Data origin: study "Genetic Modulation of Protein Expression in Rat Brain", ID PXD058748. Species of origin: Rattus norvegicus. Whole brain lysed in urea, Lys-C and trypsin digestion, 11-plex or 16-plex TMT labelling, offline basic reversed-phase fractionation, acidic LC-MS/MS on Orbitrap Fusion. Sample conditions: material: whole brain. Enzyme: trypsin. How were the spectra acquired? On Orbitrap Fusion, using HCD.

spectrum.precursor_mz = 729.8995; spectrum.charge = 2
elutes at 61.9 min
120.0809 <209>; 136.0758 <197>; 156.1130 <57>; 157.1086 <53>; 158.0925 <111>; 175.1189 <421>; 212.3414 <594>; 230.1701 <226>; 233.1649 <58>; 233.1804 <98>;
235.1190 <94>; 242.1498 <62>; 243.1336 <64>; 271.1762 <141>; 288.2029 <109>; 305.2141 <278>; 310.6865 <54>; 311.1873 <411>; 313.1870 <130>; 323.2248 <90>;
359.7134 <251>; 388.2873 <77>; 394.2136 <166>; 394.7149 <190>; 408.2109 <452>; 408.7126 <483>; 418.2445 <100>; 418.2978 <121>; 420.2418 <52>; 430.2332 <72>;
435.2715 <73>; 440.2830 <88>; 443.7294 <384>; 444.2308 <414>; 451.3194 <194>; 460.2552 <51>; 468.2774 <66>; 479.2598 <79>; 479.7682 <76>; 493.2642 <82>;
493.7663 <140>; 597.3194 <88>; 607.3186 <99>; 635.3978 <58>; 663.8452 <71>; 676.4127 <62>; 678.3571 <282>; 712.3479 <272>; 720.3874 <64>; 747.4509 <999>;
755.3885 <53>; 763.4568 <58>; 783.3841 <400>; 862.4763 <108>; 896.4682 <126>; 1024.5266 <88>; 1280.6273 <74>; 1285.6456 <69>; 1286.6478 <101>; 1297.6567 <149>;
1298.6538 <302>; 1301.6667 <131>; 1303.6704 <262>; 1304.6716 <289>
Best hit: [TMTpro]-YEDAIQFIR [very strong]
PTMs: a TMTpro tag on the N-terminus
Formula: C61[13C]7H104N14[15N]2O19
Calculated monoisotopic mass: 1457.7839 Da
Explained intensity: 37%
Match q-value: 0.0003
Protein match: Protein tyrosine phosphatase type IVA 3 (Ptp4a3, A0A8I5Y855)
Protein positions: 126-134
Protein's organism: Rattus norvegicus
Measured neutral mass: 1457.784 Da
Annotated peaks: 175.1189 y1 | 288.2029 y2 | 435.2715 y3 | 676.4127 y5 | 747.4509 y6 | 862.4763 y7 | 468.2774 b1 | 597.3194 b2 | 712.3479 b3 | 783.3841 b4 | 896.4682 b5 | 1024.5266 b6 | 157.1086 y1-H2O | 158.0925 y1-NH3 | 271.1762 y2-NH3 | 418.2445 y3-NH3 | 440.2830 a1 | 755.3885 a4 | 313.1870 int. AIQ | 460.2552 int. AIQF | 120.0809 imm. F | 136.0758 imm. Y | 305.2141 tag ion